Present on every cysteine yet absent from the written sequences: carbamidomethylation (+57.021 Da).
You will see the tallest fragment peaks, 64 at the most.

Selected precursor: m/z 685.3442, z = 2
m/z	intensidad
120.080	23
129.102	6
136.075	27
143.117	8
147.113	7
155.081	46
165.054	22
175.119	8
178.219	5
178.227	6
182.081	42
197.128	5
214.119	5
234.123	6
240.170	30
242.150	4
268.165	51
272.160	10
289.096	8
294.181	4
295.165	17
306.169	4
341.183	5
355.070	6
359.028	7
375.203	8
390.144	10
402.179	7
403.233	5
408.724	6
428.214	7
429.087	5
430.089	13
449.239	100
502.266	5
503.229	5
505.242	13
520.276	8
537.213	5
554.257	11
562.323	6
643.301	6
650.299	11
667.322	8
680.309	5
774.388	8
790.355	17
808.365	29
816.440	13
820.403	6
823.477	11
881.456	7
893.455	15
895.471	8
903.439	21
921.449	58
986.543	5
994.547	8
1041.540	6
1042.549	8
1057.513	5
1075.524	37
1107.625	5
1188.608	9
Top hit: TGIFTCQIPGIY [0.99]
Modified residues: only the fixed ones; Elemental formula: C63H96N14O18S; Error: -0.7 ppm; Intensity explained: 65%; Cleavages seen: 7 of 11; Protein: Collagen alpha-1(X) chain (COL10A1, Q03692); Neutral mass: 1368.674 Da; Termini: one end was not made by the enzyme
Ion assignments: F immonium at 120.080 | Y immonium at 136.075 | int(PG) at 155.081 | y(1) at 182.081 | int(QI) at 242.150 | int(IPG) at 268.165 | b(3) at 272.160 | int(CQ) at 289.096 | y(2) at 295.165 | int(TCQ) at 390.144 | int(CQI) at 402.179 | y(4) at 449.239 | b(5)-H2O at 502.266 | int(TCQI) at 503.229 | b(5) at 520.276 | int(FTCQ) at 537.213 | y(5) at 562.323 | b(6) at 680.309 | b(7)-H2O at 790.355 | b(7) at 808.365 | a(8) at 893.455 | b(8)-H2O at 903.439 | b(8) at 921.449 | b(10)-H2O at 1057.513 | b(10) at 1075.524 | b(11) at 1188.608

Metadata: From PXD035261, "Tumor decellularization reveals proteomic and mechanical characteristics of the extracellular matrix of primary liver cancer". The biological material was derived from Homo sapiens. Cleaved with trypsin. These are HCD spectra acquired on Orbitrap Fusion Lumos.